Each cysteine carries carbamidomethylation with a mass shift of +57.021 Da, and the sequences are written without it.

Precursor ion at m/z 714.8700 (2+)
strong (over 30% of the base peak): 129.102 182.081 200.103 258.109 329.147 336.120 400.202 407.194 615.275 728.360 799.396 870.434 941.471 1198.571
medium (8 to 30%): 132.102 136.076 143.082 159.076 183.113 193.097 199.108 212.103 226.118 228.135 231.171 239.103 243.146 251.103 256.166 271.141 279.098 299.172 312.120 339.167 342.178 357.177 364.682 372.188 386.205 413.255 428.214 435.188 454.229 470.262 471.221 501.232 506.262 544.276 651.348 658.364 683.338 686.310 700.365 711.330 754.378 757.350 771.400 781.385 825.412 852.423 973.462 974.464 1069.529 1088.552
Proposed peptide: AGKDENIAAAQEVL
Match probability: 99%
Chemical formula: C60H101N17O23
Theoretical neutral mass: 1427.7256 Da
Mass error: -0.1 ppm
Bond coverage: 10 of 13
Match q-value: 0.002
Protein: Fructose-bisphosphate aldolase 1 (aldo-1, P54216)
Protein positions: 317-330
Species: Caenorhabditis elegans
Precursor neutral mass: 1427.725 Da
Residues whose order the peaks leave open: A1-D4
Assignments:
| m/z | ion |
|---|---|
| 132.102 | y1 |
| 231.171 | y2 |
| 256.166 | int. IAA |
| 271.141 | int. AAQ |
| 299.172 | int. NIA |
| 329.147 | int. AQE |
| 339.167 | int. ENI-H2O |
| 342.178 | int. AAAQ |
| 357.177 | int. ENI |
| 364.682 | b7²⁺ |
| 372.188 | b4 |
| 400.202 | b8²⁺ |
| 428.214 | int. ENIA |
| 470.262 | y4-H2O |
| 501.232 | b5 |
| 615.275 | b6 |
| 700.365 | a7 |
| 711.330 | b7-NH3 |
| 728.360 | b7 |
| 771.400 | a8 |
| 781.385 | b8-H2O |
| 799.396 | b8 |
| 852.423 | b9-H2O |
| 870.434 | b9 |
| 941.471 | b10 |
| 1069.529 | b11 |
| 1198.571 | b12 |

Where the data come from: The sample derives from Caenorhabditis elegans. Conditions of this sample: strain: syp-4::ha(ie29); gfp::cosa-1(meIs8); genotype: HA-tagged SYP-4, GFP-tagged COSA-1; material: meiotic nuclei from germline; time: young adult (48 hours after L1); medium: peptone-enriched nematode growth medium with E. coli OP50; treatment: bait: anti-HA antibody (SYP-4::HA); extract: anti-HA immunoprecipitation, in-gel digestion. Digested with chymotrypsin.